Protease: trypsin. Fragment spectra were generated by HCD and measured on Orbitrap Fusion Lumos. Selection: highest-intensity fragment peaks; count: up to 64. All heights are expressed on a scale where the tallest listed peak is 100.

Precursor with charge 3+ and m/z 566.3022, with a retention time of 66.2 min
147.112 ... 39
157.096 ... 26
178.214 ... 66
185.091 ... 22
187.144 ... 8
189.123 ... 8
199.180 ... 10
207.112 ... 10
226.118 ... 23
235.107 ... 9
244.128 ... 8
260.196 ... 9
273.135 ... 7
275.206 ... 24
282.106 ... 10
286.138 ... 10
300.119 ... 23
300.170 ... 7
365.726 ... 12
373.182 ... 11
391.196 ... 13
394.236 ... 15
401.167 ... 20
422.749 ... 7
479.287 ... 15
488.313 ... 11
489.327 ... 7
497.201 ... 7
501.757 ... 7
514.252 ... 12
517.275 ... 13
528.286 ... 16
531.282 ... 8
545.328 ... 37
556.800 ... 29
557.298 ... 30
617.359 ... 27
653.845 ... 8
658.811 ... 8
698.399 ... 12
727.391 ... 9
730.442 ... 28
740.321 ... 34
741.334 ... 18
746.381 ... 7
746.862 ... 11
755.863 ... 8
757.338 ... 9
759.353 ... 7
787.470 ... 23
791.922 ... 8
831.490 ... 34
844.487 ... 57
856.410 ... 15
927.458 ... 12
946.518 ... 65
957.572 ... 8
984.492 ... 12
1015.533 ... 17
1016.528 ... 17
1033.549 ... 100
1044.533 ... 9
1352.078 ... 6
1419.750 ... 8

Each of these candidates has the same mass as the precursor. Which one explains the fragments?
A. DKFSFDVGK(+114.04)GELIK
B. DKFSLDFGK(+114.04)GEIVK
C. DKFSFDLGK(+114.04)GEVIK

Option C: DKFSFDLGK(+114.04)GEVIK. b and y ions matched: 10 for A, 11 for B and 15 for C.

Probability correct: 99%
Identified fragments:
mz,ion
147.112,y1
260.196,y2
488.313,y4
545.328,y5
787.470,y6
394.236,y6++
844.487,y7
422.749,y7++
957.572,y8
479.287,y8++
653.845,y11++
727.391,y12++
244.128,b2
391.196,b3
740.321,b6
528.286,y9-NH3++
226.118,b2-H2O
373.182,b3-H2O
286.138,int DLG
497.201,int FSFD